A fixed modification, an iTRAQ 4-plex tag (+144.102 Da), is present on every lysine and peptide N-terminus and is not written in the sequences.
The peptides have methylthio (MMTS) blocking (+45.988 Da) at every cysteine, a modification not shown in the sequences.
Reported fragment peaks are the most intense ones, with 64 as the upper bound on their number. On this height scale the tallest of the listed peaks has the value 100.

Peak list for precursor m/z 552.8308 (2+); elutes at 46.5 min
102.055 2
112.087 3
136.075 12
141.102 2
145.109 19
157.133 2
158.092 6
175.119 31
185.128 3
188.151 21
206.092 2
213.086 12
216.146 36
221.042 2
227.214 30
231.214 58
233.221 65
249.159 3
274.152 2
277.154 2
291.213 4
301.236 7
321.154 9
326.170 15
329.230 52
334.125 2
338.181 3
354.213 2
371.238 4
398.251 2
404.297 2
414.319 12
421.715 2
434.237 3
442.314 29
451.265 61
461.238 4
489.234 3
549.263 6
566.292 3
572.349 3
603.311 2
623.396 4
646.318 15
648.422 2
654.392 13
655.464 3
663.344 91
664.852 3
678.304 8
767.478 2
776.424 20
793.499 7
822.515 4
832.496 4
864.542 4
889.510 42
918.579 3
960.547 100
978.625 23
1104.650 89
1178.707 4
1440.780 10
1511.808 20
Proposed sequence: ALIPDLYR
Estimated confidence: 99%
Elemental formula: C49[13C]3H85N12[15N]O13
Monoisotopic mass: 1103.6461 Da
Matched intensity: 61%
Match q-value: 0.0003
Neutral mass: 1103.647 Da
Order not shown by the fragments: none
Assignments:
112.087: R-NH3 immonium
136.075: Y immonium
145.109: intact tag
158.092: y1-NH3
175.119: y1
188.151: a1
213.086: int PD
216.146: b1
249.159: int LY-CO
277.154: int LY
301.236: a2
321.154: y2-NH3
326.170: int IPD
329.230: b2
338.181: y2
414.319: a3
434.237: y3-NH3
442.314: b3
451.265: y3
489.234: int PDLY
549.263: y4-NH3
566.292: y4
646.318: y5-NH3
654.392: b5
663.344: y5
767.478: b6
776.424: y6
889.510: y7
1104.650: precursor

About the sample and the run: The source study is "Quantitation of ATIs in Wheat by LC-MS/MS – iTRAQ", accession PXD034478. The study's record names Triticum aestivum and Triticum turgidum subsp. durum. Amylase/trypsin inhibitors (ATIs) were silenced in common wheat (Bobwhite, by RNAi) and durum wheat (Svevo, by CRISPR-Cas9 editing), and controls and silenced lines were compared by several LC-MS/MS quantitation approaches. In this iTRAQ dataset each durum or common wheat repetition combined the control cultivar (two channels) and one silenced line (two channels) in a 4-plex, fractionated into 12 high-pH fractions. The sample: material: wholemeal flour (grain); extract: total extractable protein (50% 1-propanol, Tris-HCl, DTT), tryptic peptides; itraq mix: control cultivar (114, 116) and ATI-silenced line (115, 117). Digest: trypsin. Instrument used: Q Exactive HF.